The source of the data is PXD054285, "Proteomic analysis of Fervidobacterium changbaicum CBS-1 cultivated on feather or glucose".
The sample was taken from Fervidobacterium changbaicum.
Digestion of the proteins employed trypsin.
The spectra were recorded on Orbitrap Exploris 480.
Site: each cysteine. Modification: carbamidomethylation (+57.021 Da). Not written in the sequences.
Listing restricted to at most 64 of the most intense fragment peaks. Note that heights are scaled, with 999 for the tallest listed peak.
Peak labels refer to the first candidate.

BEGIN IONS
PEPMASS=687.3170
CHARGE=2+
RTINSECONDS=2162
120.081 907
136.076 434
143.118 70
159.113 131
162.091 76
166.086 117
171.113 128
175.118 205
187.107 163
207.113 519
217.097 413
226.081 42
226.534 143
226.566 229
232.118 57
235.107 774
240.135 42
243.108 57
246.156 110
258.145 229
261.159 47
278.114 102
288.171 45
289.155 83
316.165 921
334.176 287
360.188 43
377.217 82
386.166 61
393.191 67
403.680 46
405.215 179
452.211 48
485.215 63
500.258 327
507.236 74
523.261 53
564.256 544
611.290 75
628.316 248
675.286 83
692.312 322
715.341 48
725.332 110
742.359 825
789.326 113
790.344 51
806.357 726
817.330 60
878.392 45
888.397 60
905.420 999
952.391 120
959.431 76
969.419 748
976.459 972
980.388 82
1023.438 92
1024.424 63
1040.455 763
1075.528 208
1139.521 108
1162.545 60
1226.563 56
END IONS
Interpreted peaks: 175.118 [y1 +R]; 246.156 [y2 +A]; 393.191 [y3 +M[Oxidation]]; 507.236 [y4 +N]; 564.256 [y5 +G]; 692.312 [y6 +Q]; 806.357 [y7 +N]; 403.680 [y7²⁺]; 969.419 [y8 +Y]; 485.215 [y8²⁺]; 1040.455 [y9 +A]; 1139.521 [y10 +V]; 1226.563 [y11 +S]; 235.107 [b2 +FS]; 334.176 [b3 +V]; 405.215 [b4 +A]; 500.258 [y5-CH4SO]; 628.316 [y6-CH4SO]; 675.286 [y6-NH3]; 742.359 [y7-CH4SO]; 789.326 [y7-NH3]; 905.420 [y8-CH4SO]; 952.391 [y8-NH3]; 976.459 [y9-CH4SO]; 1023.438 [y9-NH3]; 1075.528 [y10-CH4SO]; 217.097 [b2-H2O]; 316.165 [b3-H2O]; 207.113 [a2]; 377.217 [a4]; 143.118 [int VA-CO]; 159.113 [int SV-CO]; 171.113 [int VA]; 187.107 [int SV]; 240.135 [int SVA-H2O]; 243.108 [int NQ]; 258.145 [int SVA]; 278.114 [int YN]; 120.081 [immonium F]; 136.076 [immonium Y]
Likeliest peptide: FSVAYNQGNM[Oxidation]AR
ID confidence: high, 99%
Monoisotopic mass: 1372.6194 Da
Precursor error: +0.0 ppm
Matched intensity: 88%
Taxon: Fervidobacterium changbaicum